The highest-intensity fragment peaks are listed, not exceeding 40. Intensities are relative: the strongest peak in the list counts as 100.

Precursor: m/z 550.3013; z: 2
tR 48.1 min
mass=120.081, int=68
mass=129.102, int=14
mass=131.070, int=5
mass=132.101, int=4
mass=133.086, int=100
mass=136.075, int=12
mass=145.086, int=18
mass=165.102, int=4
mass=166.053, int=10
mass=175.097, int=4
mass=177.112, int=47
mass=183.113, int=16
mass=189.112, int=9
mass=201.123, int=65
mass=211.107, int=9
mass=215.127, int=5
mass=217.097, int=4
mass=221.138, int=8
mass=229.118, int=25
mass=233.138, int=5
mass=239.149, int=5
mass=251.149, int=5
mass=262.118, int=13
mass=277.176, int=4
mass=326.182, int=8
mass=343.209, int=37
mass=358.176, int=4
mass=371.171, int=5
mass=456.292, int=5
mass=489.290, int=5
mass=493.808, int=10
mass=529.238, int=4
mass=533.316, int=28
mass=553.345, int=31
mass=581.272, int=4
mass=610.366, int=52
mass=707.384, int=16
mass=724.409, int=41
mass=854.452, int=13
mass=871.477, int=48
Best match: EVFNGPLPRA (confidence 90%)
Modifications: none | Monoisotopic mass: 1098.5822 Da | Precursor mass error: +5.3 ppm | Intensity explained: 56% | Protein match: N-terminal kinase-like protein (SCYL1, Q96KG9) | Taxon: Homo sapiens | Order not fixed by the main ion series: E1-V2, P8-A10
Fragment matches: 343.209 y3 +PRA; 456.292 y4 +L; 553.345 y5 +P; 277.176 y5++; 610.366 y6 +G; 724.409 y7 +N; 871.477 y8 +F; 229.118 b2 +EV; 326.182 y3-NH3; 707.384 y7-NH3; 211.107 b2-H2O; 358.176 b3-H2O; 529.238 b5-H2O; 201.123 a2; 262.118 int. FN; 120.081 F immonium

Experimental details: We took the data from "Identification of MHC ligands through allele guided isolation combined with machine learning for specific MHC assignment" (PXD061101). The origin of the sample is Homo sapiens. Sample conditions: strain: LP-1; material: cell line MHC class I immunopeptides; extract: 50% acetonitrile C18 elution. Proteolytic digestion was not part of the sample preparation. Which instrument and fragmentation? Q Exactive and HCD.